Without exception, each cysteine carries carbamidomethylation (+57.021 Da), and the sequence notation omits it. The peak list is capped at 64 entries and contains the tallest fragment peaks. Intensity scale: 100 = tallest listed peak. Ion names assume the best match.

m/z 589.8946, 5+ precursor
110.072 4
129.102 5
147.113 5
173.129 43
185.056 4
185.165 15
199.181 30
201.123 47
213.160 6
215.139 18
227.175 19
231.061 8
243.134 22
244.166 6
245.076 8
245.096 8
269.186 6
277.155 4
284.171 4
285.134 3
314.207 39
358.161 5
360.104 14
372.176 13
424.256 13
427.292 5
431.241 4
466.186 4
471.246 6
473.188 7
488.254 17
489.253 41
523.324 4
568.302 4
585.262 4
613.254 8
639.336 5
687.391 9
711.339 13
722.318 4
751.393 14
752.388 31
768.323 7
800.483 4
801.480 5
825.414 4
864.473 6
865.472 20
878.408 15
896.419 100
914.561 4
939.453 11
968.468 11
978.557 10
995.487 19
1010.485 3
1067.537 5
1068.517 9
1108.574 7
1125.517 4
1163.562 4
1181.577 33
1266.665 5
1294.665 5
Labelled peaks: 147.113 [y1], 284.171 [y2], 431.241 [y3], 639.336 [y5], 896.419 [y7], 995.487 [y8], 1108.574 [y9], 243.134 [b2], 372.176 [b3], 471.246 [b4], 568.302 [b5], 968.468 [b8], 1067.537 [b9], 1181.577 [b10], 1294.665 [b11], 129.102 [y1-H2O], 1163.562 [b10-H2O], 215.139 [a2], 1266.665 [a11], 358.161 [int(EEV)], 360.104 [int(DDE)], 466.186 [int(PCAH)], 473.188 [int(DDEI)], 613.254 [int(PCAHF)], 711.339 [int(PRDEVN)], 110.072 [Imm-H]
Candidates:
1) IEEVPRDEVNLADDEIIVPCAHFHK - confident
Modifications: only the fixed ones; Chemical formula: C129H201N35O42S; Calculated monoisotopic mass: 2944.4389 Da; From protein: Ubiquitin carboxyl-terminal hydrolase 7 (LOC126912510, A0A9R0F3U9); Species: Spodoptera frugiperda; Measured neutral mass: 2944.437 Da; Residues the ladder does not order: I1-E2, R6-E8, A12-I16, P19-C20, A21-H22

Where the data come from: Species in the dataset: Spodoptera frugiperda and Trichoplusia ni. Sample conditions: strain: Sf21; material: cells; extract: tryptic peptides, high pH reversed-phase prefractionated; method: MaxQuant Andromeda peak list, HCD FTMS. Proteins were proteolysed with trypsin. Fragment peaks have been charge-reduced to 1+ wherever their charge could be determined.